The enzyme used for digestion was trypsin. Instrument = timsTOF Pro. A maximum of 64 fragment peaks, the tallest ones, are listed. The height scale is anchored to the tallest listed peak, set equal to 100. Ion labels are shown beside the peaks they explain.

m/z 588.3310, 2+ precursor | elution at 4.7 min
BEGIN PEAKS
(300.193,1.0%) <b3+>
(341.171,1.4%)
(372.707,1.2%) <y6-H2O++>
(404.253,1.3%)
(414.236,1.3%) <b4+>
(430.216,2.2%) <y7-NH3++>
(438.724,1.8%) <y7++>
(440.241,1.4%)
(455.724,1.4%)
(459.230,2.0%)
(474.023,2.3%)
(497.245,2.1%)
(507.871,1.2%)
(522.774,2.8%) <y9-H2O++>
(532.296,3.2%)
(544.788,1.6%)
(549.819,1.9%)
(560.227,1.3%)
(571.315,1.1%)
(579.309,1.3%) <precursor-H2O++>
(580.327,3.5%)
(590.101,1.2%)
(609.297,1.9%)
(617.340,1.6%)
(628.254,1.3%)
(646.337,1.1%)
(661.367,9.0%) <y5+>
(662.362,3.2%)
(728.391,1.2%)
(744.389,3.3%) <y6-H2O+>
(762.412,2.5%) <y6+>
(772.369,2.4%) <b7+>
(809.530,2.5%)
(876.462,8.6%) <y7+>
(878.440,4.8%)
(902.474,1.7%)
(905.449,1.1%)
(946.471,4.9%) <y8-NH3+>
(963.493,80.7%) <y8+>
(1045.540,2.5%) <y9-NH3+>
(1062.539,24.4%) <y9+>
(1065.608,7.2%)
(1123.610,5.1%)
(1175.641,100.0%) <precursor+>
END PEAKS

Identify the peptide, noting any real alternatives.
#1 LVSNTEQTKR - fairly high, 90%

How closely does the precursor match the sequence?
Theoretical m/z = 588.3226, thus error = +14.3 ppm.

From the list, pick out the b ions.
b3, b4 and b7.

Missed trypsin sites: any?
1, after K9.

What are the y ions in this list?
y5, y6, y7, y8 and y9.